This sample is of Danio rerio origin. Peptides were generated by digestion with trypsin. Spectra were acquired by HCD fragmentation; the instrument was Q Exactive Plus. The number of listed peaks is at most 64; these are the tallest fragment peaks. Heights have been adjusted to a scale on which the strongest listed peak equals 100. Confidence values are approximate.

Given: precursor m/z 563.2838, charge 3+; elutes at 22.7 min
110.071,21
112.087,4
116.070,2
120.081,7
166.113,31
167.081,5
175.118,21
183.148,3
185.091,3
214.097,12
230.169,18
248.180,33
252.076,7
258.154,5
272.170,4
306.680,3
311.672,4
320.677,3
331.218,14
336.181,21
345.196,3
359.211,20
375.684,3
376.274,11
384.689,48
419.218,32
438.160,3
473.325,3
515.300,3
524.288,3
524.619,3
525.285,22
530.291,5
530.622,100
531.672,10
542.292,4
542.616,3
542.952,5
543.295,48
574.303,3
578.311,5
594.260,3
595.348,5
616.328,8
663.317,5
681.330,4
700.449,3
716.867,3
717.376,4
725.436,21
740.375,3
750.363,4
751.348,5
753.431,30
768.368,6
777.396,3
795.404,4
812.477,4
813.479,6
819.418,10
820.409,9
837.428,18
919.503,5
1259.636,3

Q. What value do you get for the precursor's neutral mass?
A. 1686.830 Da, calculated as (m/z − 1.00728) × 3.

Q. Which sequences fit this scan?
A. (tmt)-EPSPIPS(ph)PGADRR
How sure: 99%

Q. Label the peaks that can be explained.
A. immonium R-NH3 at 112.09; y2²⁺ at 166.11; PS-H2O internal at 167.08; y1 at 175.12; PS internal at 185.09; whole tag at 230.17; y2 at 331.22; y6²⁺ at 336.18; b1 at 359.21; y8-H3PO4²⁺ at 419.22; a3 at 515.30; y10-H3PO4²⁺ at 524.29; b3-H2O at 525.29; parent-H3PO4³⁺ at 530.62; b3 at 543.30; y5 at 574.30; y12-H3PO4²⁺ at 616.33; a5 at 725.44; y7-H3PO4 at 740.38; b5 at 753.43; y8-H3PO4 at 837.43; b7-H3PO4 at 919.50; b11-H3PO4 at 1259.64

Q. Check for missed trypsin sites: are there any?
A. Cleavage was missed after R12, for a total of 1.

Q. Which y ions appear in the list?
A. y1, y2, y5 and y6.

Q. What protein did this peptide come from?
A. Spectrin beta chain (sptbn1, A0AB13A3L2), residues 2071 to 2083.